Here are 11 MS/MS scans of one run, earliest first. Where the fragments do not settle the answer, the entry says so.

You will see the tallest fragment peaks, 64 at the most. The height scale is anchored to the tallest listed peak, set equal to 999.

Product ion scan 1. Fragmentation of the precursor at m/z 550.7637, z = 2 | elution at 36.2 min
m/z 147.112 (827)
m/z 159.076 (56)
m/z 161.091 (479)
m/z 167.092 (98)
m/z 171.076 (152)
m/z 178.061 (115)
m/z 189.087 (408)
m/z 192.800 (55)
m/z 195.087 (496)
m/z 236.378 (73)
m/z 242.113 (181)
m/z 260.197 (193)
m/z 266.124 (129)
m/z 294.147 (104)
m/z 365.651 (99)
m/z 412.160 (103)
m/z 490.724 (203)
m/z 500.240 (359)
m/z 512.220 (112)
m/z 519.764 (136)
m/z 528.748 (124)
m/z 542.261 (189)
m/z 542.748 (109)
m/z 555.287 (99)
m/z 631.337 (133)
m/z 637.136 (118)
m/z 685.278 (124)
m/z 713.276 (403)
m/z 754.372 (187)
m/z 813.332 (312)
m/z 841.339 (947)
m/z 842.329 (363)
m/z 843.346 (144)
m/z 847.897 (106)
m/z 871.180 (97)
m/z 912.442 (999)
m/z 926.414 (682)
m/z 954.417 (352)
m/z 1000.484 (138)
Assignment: TSASSGAEQIK and a sodium ion in place of a proton (+21.982 Da), position not fixed by the fragments
P(correct): 90%
Competing matches: none in contention
Assignments: 147.11 -> y1; 260.20 -> y2; 754.37 -> y7; 912.44 -> y9; 500.24 -> y10(2+); 189.09 -> b2; 713.28 -> b8; 841.34 -> b9; 954.42 -> b10; 171.08 -> b2-H2O; 242.11 -> b3-H2O; 161.09 -> a2; 685.28 -> a8; 813.33 -> a9; 159.08 -> internal SA

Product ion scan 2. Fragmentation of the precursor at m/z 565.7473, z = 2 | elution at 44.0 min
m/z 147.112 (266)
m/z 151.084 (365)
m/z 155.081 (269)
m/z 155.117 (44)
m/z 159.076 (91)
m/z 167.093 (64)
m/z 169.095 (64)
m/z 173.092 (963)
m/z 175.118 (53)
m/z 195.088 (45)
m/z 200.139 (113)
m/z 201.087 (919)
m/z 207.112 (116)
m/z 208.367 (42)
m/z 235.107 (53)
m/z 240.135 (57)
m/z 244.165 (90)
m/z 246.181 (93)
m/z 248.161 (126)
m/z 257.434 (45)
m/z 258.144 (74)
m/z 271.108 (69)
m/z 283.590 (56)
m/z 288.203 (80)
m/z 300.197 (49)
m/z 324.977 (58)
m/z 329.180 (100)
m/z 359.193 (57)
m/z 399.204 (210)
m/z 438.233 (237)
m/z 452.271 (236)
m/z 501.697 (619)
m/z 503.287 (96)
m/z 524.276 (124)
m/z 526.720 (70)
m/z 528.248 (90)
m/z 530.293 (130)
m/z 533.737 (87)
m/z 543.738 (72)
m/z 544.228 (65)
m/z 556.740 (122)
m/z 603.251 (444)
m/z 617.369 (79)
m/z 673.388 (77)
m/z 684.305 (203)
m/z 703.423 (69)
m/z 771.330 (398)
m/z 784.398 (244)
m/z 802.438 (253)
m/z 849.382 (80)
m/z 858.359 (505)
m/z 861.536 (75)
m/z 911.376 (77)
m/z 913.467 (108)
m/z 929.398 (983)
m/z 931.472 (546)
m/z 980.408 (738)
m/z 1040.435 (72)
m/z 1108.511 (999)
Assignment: AEASSC(cam)FETK at M+1
P(correct): 99%
Competing matches: none in contention
Assignments: 147.11 -> y1; 248.16 -> y2; 524.28 -> y4; 684.31 -> y5; 771.33 -> y6; 858.36 -> y7; 929.40 -> y8; 201.09 -> b2; 359.19 -> y3-H2O; 911.38 -> y8-H2O; 1040.44 -> y9-H2O; 173.09 -> a2; 556.74 -> precursor-NH3(2+)

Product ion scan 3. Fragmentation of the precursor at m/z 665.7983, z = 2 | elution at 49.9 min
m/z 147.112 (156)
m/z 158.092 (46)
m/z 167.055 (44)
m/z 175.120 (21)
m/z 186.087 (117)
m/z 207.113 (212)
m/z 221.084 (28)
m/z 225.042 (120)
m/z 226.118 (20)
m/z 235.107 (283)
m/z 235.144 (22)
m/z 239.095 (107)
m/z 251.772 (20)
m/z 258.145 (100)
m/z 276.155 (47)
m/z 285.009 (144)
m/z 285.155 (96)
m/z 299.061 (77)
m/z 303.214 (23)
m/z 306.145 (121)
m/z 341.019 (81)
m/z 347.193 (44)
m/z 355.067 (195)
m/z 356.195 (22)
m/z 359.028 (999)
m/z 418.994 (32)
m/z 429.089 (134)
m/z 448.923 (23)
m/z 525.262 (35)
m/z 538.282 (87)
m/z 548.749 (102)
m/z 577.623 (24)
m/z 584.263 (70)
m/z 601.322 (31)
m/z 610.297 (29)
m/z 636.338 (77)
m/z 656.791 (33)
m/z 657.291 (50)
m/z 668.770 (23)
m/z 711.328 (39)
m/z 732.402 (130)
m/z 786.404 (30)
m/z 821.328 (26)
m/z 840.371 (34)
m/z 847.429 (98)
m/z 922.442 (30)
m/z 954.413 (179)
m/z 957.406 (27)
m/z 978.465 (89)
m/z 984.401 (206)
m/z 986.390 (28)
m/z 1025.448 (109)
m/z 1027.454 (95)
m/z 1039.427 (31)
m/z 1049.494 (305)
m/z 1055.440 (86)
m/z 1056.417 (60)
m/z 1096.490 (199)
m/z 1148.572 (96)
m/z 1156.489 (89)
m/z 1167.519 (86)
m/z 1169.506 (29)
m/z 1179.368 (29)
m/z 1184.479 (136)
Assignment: YAAANEAAAEAEK and a sodium ion in place of a proton (+21.982 Da), position not fixed by the fragments
P(correct): 90%
Competing matches: none in contention
Assignments: 147.11 -> y1; 276.16 -> y2; 347.19 -> y3; 711.33 -> y7; 840.37 -> y8; 954.41 -> y9; 1025.45 -> y10; 1096.49 -> y11; 548.75 -> y11(2+); 1167.52 -> y12; 584.26 -> y12(2+); 235.11 -> b2; 306.15 -> b3; 984.40 -> b10; 1055.44 -> b11; 1184.48 -> b12; 258.15 -> y2-H2O; 207.11 -> a2; 1156.49 -> a12; 656.79 -> precursor-H2O(2+); 657.29 -> precursor-NH3(2+)

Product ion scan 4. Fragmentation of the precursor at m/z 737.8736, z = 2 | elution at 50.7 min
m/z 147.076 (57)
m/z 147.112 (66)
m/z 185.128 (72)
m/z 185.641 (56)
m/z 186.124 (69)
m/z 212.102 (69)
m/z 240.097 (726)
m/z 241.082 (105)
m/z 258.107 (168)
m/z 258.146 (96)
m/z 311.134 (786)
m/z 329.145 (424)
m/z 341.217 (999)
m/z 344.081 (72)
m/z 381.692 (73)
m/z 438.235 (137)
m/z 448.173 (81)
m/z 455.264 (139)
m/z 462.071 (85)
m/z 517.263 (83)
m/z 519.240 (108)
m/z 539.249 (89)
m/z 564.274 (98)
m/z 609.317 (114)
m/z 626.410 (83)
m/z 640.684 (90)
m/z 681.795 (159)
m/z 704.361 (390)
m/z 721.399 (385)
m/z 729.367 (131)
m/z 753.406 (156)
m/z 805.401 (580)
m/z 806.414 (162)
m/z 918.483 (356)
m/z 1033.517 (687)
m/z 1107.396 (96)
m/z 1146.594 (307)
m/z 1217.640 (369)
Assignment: EQALDITK(cam)NEEK
P(correct): 35%
Competing matches: EQALDLTK(cam)NEEK - 35%
I/L variants: identical fragment masses.
Assignments (best match): 147.11 -> y1; 519.24 -> y4; 704.36 -> y5; 805.40 -> y6; 918.48 -> y7; 1033.52 -> y8; 517.26 -> y8(2+); 1146.59 -> y9; 1217.64 -> y10; 609.32 -> y10(2+); 258.11 -> b2; 329.15 -> b3; 258.15 -> y2-H2O; 240.10 -> b2-H2O; 241.08 -> b2-NH3; 311.13 -> b3-H2O; 539.25 -> b5-H2O; 729.37 -> precursor-NH3(2+); 185.13 -> internal AL

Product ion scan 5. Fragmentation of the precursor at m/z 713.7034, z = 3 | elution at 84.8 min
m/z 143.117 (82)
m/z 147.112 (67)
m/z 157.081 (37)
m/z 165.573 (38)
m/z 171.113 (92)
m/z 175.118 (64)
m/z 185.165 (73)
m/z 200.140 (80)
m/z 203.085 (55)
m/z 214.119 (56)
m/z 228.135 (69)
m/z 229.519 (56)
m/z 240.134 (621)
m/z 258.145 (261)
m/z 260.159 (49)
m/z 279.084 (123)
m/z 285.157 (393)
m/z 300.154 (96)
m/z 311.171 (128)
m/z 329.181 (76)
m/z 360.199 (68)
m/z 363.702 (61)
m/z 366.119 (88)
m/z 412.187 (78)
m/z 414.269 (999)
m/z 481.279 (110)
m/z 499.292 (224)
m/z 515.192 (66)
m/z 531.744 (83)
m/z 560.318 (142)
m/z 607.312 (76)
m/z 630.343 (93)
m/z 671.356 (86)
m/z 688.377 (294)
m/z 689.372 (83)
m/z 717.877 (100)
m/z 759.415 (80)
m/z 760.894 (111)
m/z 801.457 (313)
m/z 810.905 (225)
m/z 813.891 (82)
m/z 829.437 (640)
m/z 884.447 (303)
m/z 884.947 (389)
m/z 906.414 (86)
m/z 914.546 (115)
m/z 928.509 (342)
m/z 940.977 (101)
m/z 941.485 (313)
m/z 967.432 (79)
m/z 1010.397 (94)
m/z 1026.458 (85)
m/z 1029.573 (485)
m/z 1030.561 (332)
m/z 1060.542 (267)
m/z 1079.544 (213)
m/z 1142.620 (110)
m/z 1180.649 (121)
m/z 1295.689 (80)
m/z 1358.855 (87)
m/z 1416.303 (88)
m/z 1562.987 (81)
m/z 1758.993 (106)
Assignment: GTVIFTSHDHELIQTVANR at M+1
P(correct): 99%
Competing matches: none in contention
Assignments: 175.12 -> y1; 360.20 -> y3; 560.32 -> y5; 688.38 -> y6; 801.46 -> y7; 914.55 -> y8; 1180.65 -> y10; 1295.69 -> y11; 810.91 -> y14(2+); 884.45 -> y15(2+); 940.98 -> y16(2+); 258.15 -> b3; 671.36 -> y6-NH3; 240.13 -> b3-H2O; 285.16 -> internal VAN; 311.17 -> internal QTV-H2O; 329.18 -> internal QTV; 884.95 -> y15(2+)+i; 941.49 -> y16(2+)+i

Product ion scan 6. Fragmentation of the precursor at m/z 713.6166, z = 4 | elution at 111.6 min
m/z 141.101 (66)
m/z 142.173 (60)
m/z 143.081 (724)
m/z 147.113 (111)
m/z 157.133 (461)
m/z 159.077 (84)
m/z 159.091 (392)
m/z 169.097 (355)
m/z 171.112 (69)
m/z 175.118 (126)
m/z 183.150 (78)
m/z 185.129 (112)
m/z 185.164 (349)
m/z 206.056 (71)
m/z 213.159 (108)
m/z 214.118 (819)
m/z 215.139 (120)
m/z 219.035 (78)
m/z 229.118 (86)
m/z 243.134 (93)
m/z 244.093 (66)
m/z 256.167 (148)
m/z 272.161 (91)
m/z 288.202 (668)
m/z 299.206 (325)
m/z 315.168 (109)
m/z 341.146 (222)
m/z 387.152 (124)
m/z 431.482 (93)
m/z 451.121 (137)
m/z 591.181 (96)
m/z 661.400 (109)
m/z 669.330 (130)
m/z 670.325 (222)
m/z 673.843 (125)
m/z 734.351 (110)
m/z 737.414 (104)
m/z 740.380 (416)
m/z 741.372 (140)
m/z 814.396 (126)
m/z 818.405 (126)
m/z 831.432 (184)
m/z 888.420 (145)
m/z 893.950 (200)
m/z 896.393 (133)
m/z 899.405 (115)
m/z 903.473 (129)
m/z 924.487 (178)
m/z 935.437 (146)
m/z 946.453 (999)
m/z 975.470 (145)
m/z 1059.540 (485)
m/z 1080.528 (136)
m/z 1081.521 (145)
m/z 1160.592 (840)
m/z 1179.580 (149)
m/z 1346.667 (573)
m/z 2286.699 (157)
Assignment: AAAIAVIHTAM(ox)PAGDVWTIDQNK(cm)DLR
P(correct): 35%
Competing matches: none in contention
Assignments: 175.12 -> y1; 288.20 -> y2; 831.43 -> y6; 946.45 -> y7; 1059.54 -> y8; 1160.59 -> y9; 1346.67 -> y10; 673.84 -> y10(2+); 143.08 -> b2; 214.12 -> b3; 814.40 -> y6-NH3; 141.10 -> internal PA-CO; 157.13 -> internal AI-CO; 169.10 -> internal PA; 171.11 -> internal AV; 185.13 -> internal AI; 185.16 -> internal VI-CO; 213.16 -> internal VI; 215.14 -> internal TI; 229.12 -> internal ID; 244.09 -> internal DQ; 256.17 -> internal AAI; 341.15 -> internal PAGD; 159.09 -> imm W

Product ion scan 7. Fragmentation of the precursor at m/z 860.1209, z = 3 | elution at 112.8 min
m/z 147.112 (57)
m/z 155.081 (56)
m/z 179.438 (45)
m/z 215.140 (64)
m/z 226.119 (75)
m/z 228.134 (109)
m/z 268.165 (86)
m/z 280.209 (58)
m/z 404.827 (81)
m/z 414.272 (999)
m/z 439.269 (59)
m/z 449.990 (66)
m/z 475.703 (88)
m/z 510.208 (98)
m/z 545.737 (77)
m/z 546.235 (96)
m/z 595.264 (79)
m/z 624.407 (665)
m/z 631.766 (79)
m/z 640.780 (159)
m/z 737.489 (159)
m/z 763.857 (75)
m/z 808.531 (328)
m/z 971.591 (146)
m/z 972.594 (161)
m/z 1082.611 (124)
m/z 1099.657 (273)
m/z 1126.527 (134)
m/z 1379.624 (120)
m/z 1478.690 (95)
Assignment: ATAPSPHQNSSDSVVQYAIPLPGLK at M+1
P(correct): 90%
Competing matches: none in contention
Assignments: 147.11 -> y1; 414.27 -> y4; 624.41 -> y6; 737.49 -> y7; 808.53 -> y8; 971.59 -> y9; 1099.66 -> y10; 640.78 -> b13(2+); 1379.62 -> b14; 1478.69 -> b15; 1082.61 -> y10-NH3; 155.08 -> b2-H2O; 226.12 -> b3-H2O; 631.77 -> b13-H2O(2+); 228.13 -> internal VQ; 268.17 -> internal LPG; 972.59 -> y9+i

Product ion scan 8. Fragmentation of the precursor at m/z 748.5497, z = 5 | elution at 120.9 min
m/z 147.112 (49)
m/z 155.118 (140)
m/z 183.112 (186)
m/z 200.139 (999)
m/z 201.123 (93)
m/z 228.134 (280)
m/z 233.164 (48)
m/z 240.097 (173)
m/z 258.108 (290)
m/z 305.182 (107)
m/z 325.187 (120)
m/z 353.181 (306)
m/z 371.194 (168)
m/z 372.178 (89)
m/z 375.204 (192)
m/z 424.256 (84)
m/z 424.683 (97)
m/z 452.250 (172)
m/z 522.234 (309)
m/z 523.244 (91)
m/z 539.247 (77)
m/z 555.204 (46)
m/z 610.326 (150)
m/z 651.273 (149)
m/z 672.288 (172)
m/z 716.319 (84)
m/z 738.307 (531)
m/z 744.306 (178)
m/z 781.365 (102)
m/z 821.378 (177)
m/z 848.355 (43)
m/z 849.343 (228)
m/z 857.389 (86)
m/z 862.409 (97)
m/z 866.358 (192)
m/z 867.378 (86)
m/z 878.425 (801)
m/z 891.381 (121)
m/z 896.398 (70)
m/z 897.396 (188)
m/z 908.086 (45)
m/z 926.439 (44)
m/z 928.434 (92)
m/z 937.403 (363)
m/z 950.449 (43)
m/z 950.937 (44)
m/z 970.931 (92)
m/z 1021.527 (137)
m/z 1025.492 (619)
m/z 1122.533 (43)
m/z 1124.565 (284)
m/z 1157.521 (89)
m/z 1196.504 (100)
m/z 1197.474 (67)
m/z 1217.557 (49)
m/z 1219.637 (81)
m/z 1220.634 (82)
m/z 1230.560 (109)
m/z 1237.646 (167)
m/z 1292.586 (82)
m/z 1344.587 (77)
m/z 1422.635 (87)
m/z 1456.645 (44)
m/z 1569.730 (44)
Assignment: NLFGDQIDIHGGGMDLIFPHHENEIAQSEGC(cam)TGK at M+2
P(correct): 85%
Competing matches: none in contention
Assignments: 147.11 -> y1; 305.18 -> y3; 522.23 -> y5; 651.27 -> y6; 738.31 -> y7; 866.36 -> y8; 937.40 -> y9; 1422.64 -> y13; 897.40 -> y16(2+); 970.93 -> y17(2+); 1292.59 -> y24(2+); 228.13 -> b2; 375.20 -> b3; 848.36 -> y8-H2O; 849.34 -> y8-NH3; 424.68 -> y8-H2O(2+); 200.14 -> a2; 372.18 -> internal PHH; 744.31 -> internal PHHENE

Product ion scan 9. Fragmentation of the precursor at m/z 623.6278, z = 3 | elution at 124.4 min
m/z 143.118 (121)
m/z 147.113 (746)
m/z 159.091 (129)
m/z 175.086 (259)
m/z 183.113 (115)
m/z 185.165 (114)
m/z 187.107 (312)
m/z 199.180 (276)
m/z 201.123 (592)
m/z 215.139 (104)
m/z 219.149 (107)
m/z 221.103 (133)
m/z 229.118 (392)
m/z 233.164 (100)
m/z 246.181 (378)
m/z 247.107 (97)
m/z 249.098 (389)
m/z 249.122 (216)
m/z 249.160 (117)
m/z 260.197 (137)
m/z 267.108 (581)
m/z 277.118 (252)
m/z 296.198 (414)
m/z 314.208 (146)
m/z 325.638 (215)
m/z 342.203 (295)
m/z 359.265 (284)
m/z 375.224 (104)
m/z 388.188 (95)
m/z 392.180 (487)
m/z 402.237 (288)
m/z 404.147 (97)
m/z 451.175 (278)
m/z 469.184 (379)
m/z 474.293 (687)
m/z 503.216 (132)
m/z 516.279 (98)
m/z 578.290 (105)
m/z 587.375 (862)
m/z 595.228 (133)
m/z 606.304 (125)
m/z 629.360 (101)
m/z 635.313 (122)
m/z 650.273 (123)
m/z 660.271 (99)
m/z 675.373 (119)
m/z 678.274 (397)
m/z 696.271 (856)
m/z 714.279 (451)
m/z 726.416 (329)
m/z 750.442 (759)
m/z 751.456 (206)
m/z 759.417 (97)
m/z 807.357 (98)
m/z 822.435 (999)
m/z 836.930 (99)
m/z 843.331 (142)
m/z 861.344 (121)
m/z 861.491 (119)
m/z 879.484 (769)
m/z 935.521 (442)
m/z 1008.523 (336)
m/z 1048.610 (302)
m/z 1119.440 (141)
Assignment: EHW(ox)SGTFEEYLDLVK
P(correct): 75%
Competing matches: none in contention
Assignments: 147.11 -> y1; 246.18 -> y2; 359.27 -> y3; 474.29 -> y4; 587.38 -> y5; 750.44 -> y6; 879.48 -> y7; 1008.52 -> y8; 578.29 -> y9(2+); 267.11 -> b2; 469.18 -> b3; 714.28 -> b6; 861.34 -> b7; 1119.44 -> b9; 249.10 -> b2-H2O; 451.18 -> b3-H2O; 595.23 -> b5-H2O; 696.27 -> b6-H2O; 843.33 -> b7-H2O; 201.12 -> internal LD-CO; 229.12 -> internal LD; 249.12 -> internal TF; 277.12 -> internal FE; 342.20 -> internal LDL; 392.18 -> internal YLD; 159.09 -> imm W

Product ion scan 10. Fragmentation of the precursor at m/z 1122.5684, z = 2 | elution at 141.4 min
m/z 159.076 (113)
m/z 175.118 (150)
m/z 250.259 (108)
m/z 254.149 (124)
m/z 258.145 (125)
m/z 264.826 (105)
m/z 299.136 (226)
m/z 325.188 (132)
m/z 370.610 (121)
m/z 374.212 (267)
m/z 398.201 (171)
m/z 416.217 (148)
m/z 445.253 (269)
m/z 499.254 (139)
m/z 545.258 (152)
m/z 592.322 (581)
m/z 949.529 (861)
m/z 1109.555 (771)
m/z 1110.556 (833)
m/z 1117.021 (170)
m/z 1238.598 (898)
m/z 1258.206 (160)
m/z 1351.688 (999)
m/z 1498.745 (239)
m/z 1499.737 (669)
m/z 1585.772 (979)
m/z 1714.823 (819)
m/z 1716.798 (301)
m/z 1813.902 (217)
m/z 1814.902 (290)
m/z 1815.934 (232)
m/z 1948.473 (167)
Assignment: ISASAVESFLEC(cam)PFIFAAQR at M+1
P(correct): 99%
Competing matches: none in contention
Assignments: 175.12 -> y1; 374.21 -> y3; 445.25 -> y4; 592.32 -> y5; 949.53 -> y8; 1109.56 -> y9; 1238.60 -> y10; 1351.69 -> y11; 1498.75 -> y12; 1585.77 -> y13; 1714.82 -> y14; 1813.90 -> y15; 254.15 -> b3-H2O; 159.08 -> internal SA; 258.15 -> internal SAV; 1110.56 -> y9+i; 1499.74 -> y12+i; 1814.90 -> y15+i

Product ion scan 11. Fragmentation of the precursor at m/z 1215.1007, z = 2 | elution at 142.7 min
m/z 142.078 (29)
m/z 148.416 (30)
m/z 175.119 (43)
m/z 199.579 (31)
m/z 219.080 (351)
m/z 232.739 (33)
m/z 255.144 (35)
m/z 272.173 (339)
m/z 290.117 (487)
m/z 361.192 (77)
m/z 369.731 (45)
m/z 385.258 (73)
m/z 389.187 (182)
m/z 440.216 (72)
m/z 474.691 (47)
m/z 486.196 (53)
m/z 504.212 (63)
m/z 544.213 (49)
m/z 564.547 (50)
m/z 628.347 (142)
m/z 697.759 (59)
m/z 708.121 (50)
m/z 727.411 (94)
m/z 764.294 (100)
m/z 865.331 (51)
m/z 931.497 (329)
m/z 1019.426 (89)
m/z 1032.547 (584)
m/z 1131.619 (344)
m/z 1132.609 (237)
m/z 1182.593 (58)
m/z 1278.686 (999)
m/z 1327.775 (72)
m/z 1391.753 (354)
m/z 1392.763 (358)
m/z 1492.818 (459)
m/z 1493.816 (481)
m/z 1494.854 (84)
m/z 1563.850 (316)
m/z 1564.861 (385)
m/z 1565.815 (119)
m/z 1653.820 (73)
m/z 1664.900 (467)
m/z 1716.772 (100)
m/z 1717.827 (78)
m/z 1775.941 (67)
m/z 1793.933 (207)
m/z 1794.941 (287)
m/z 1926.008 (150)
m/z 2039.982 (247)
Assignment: AM(ox)AVDMETATIFVTGFVNEIPR at M+1
P(correct): 99%
Competing matches: none in contention
Assignments: 175.12 -> y1; 272.17 -> y2; 385.26 -> y3; 628.35 -> y5; 727.41 -> y6; 931.50 -> y8; 1032.55 -> y9; 1131.62 -> y10; 1278.69 -> y11; 1391.75 -> y12; 1492.82 -> y13; 1563.85 -> y14; 1664.90 -> y15; 1793.93 -> y16; 2039.98 -> y18; 219.08 -> b2; 290.12 -> b3; 389.19 -> b4; 504.21 -> b5; 764.29 -> b7; 865.33 -> b8; 255.14 -> y2-NH3; 1775.94 -> y16-H2O; 440.22 -> b5-CH4SO; 486.20 -> b5-H2O; 1019.43 -> b10-H2O; 361.19 -> a4; 1182.59 -> precursor-CH4SO(2+); 1392.76 -> y12+i; 1493.82 -> y13+i; 1564.86 -> y14+i; 1794.94 -> y16+i

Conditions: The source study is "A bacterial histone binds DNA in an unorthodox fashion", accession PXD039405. Conditions of this sample: organism: Bdellovibrio bacteriovorus; material: cells; extract: whole cell extract; method: Q Exactive, HCD, 120 min gradient. The protease here was trypsin. The data were collected using HCD fragmentation.